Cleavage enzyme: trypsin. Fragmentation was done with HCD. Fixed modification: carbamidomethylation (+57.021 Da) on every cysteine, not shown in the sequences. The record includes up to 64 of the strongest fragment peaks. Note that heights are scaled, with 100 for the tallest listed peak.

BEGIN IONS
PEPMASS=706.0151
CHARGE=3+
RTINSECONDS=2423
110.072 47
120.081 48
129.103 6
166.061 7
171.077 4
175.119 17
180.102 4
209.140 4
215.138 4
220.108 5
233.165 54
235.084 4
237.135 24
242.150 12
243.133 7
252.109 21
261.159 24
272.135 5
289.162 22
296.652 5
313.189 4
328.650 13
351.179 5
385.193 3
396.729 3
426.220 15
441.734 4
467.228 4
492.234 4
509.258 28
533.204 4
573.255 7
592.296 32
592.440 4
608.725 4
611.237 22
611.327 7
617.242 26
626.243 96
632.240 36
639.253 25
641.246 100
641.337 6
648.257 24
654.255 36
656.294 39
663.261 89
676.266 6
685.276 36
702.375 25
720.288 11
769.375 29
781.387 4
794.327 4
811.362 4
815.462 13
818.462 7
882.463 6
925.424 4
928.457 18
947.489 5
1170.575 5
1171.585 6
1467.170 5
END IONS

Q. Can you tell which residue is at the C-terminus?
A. It is arginine (R).

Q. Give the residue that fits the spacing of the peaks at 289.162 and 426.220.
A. The peaks are 137.058 apart, matching histidine (H) with residue mass 137.059.

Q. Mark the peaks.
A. y1 +R 175.119, y2 +N 289.162, y3 +H 426.220, y4 +M[+15.9949] 573.255, y5 +M[+15.9949] 720.288, b2 +FI 261.159, b5 +VHN 611.327, b8 +TSE 928.457, b10 +LE 1170.575, y2-NH3 272.135, y4-CH4SO 509.258, y5-CH4SO 656.294, y6-CH4SO 769.375, y7-CH4SO 882.463, b7-H2O 781.387, a2 233.165, int. VHN 351.179, immonium H 110.072, immonium F 120.081, b10 iso1 1171.585

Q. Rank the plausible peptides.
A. FIVHNTSELELLM[+15.9949]M[+15.9949]HNR
Posterior probability: 99%
Alternatives: none close

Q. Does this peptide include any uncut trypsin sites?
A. No missed sites.

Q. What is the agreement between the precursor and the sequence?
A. The calculated m/z is 706.0153, so the error is -0.3 ppm.

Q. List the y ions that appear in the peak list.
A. y1, y2, y3, y4 and y5.

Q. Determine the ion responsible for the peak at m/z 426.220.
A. You are looking at y3 at m/z 426.220, which corresponds to the last 3 residues (HNR), charge 1+.